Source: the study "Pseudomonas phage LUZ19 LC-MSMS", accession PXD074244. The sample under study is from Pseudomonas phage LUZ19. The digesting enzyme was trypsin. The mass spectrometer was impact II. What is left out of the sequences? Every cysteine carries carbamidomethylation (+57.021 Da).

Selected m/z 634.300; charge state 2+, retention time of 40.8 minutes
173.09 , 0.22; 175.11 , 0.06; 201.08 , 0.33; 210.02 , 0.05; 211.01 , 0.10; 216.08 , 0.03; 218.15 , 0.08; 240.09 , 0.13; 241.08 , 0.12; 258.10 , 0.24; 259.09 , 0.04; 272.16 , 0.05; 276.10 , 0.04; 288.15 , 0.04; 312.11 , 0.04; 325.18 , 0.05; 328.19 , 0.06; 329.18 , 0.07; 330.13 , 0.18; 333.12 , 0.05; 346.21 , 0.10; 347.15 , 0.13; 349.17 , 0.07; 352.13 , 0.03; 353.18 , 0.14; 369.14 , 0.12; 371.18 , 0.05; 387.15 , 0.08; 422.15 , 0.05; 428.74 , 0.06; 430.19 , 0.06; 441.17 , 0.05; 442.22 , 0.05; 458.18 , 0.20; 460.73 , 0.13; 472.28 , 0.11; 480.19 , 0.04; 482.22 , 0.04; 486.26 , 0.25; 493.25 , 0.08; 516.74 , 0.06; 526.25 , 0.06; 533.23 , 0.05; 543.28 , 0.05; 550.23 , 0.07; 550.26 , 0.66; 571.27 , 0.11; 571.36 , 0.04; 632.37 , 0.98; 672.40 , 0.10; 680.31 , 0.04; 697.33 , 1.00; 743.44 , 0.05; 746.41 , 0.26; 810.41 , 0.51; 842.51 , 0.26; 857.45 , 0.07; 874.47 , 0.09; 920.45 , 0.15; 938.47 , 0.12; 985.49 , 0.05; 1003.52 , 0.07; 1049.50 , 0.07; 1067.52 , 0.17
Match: AEEQLFGM(+15.99)QAK
Conf.: near certain
Other contenders: n/a
Modified residues: oxidation on M8 | Formula: C54H86N14O19S | Share of listed intensity explained: 54% | From protein: Internal virion protein (gp36, A9J7C3) | Precursor neutral mass: 1266.585 Da
Peak identities: 218.15 -> y_2; 346.21 -> y_3; 550.26 -> y_5; 697.33 -> y_6; 349.17 -> y_6(2+); 810.41 -> y_7; 938.47 -> y_8; 1067.52 -> y_9; 201.08 -> b_2; 330.13 -> b_3; 458.18 -> b_4; 571.27 -> b_5; 328.19 -> y_3-H2O; 329.18 -> y_3-NH3; 486.26 -> y_5-CH4SO; 533.23 -> y_5-NH3; 746.41 -> y_7-CH4SO; 874.47 -> y_8-CH4SO; 1049.50 -> y_9-H2O; 312.11 -> b_3-H2O; 430.19 -> a_4; 543.28 -> a_5; 333.12 -> int GM(+15.99)Q; 369.14 -> int EEQ-H2O; 387.15 -> int EEQ; 480.19 -> int FGM(+15.99)Q